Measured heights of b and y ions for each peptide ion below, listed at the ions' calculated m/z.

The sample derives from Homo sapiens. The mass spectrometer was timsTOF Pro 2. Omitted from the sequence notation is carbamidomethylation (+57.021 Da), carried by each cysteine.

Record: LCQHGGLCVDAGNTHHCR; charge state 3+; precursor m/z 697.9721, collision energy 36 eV
Ion at 274.122, int. 31 <b2>
Ion at 305.137, int. 59 <y4^2>
Ion at 335.150, int. 42 <y2>
Ion at 402.181, int. 13 <b3>
Ion at 441.193, int. 21 <y7^2>
Ion at 463.702, int. 17 <b8^2>
Ion at 472.209, int. 56 <y3>
Ion at 476.712, int. 100 <y8^2>
Ion at 513.236, int. 27 <b9^2>
Ion at 534.225, int. 26 <y9^2>
Ion at 539.240, int. 13 <b4>
Ion at 570.750, int. 46 <b10^2>
Ion at 583.760, int. 10 <y10^2>
Ion at 596.261, int. 12 <b5>
Ion at 609.267, int. 12 <y4>
Ion at 653.282, int. 15 <b6>
Ion at 663.775, int. 18 <y11^2>
Ion at 710.315, int. 7 <y5>
Ion at 720.317, int. 38 <y12^2>
Ion at 742.324, int. 7 <b14^2>
Ion at 748.828, int. 11 <y13^2>
Ion at 766.366, int. 32 <b7>
Ion at 777.338, int. 12 <y14^2>
Ion at 810.854, int. 12 <b15^2>
Ion at 845.868, int. 25 <y15^2>
Ion at 879.383, int. 12 <b16^2>
Ion at 881.380, int. 18 <y7>
Ion at 909.897, int. 23 <y16^2>
Ion at 926.397, int. 12 <b8>
Ion at 952.417, int. 23 <y8>
Ion at 989.913, int. 23 <y17^2>
Ion at 1025.466, int. 19 <b9>
Ion at 1067.444, int. 20 <y9>
Ion at 1140.492, int. 11 <b10>
Ion at 1553.670, int. 22 <y14>

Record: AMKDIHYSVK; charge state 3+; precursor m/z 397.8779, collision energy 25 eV
Ion at 431.227, int. 47 <y7^2>
Ion at 446.207, int. 58 <b4>
Ion at 495.274, int. 100 <y8^2>
Ion at 496.277, int. 56 <y4>
Ion at 560.795, int. 47 <y9^2>
Ion at 633.336, int. 29 <y5>
Ion at 696.350, int. 50 <b6>
Ion at 746.420, int. 24 <y6>
Ion at 861.446, int. 41 <y7>
Ion at 946.445, int. 32 <b8>

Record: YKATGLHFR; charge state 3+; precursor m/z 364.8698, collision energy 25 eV
Ion at 230.127, int. 92 <y3^2>
Ion at 401.222, int. 36 <y7^2>
Ion at 459.246, int. 44 <y3>
Ion at 572.330, int. 71 <y4>
Ion at 629.352, int. 100 <y5>
Ion at 730.399, int. 69 <y6>
Ion at 801.437, int. 47 <y7>

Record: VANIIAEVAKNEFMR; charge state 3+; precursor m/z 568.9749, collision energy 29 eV
Ion at 398.240, int. 24 <b4>
Ion at 453.228, int. 11 <y3>
Ion at 582.270, int. 68 <y4>
Ion at 597.800, int. 11 <y10^2>
Ion at 654.342, int. 78 <y11^2>
Ion at 696.313, int. 13 <y5>
Ion at 710.884, int. 78 <y12^2>
Ion at 711.404, int. 11 <b7>
Ion at 803.424, int. 96 <y14^2>
Ion at 824.408, int. 100 <y6>
Ion at 994.514, int. 13 <y8>
Ion at 1194.594, int. 62 <y10>
Ion at 1307.678, int. 37 <y11>

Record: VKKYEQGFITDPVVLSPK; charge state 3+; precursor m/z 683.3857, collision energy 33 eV
Ion at 370.239, int. 100 <y7^2>
Ion at 490.764, int. 12 <b8^2>
Ion at 547.306, int. 12 <b9^2>
Ion at 642.419, int. 12 <y6>
Ion at 739.471, int. 12 <y7>
Ion at 802.938, int. 10 <b14^2>
Ion at 854.498, int. 13 <y8>
Ion at 955.546, int. 11 <y9>
Ion at 980.520, int. 26 <b8>
Ion at 1068.630, int. 83 <y10>

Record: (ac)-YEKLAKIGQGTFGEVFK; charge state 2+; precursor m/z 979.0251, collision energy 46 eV
Ion at 463.219, int. 98 <b3>
Ion at 576.303, int. 38 <b4>
Ion at 579.314, int. 70 <y5>
Ion at 647.340, int. 100 <b5>
Ion at 775.435, int. 73 <b6>
Ion at 1182.615, int. 35 <y11>
Ion at 1310.710, int. 42 <y12>
Ion at 1494.832, int. 38 <y14>

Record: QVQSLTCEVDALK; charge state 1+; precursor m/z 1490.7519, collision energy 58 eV
Ion at 545.329, int. 29 <y5>
Ion at 556.309, int. 88 <b5>
Ion at 657.357, int. 22 <b6>
Ion at 834.403, int. 49 <y7>
Ion at 935.450, int. 47 <y8>
Ion at 946.430, int. 43 <b8>
Ion at 1045.498, int. 43 <b9>
Ion at 1135.566, int. 41 <y10>
Ion at 1160.525, int. 71 <b10>
Ion at 1344.646, int. 100 <b12>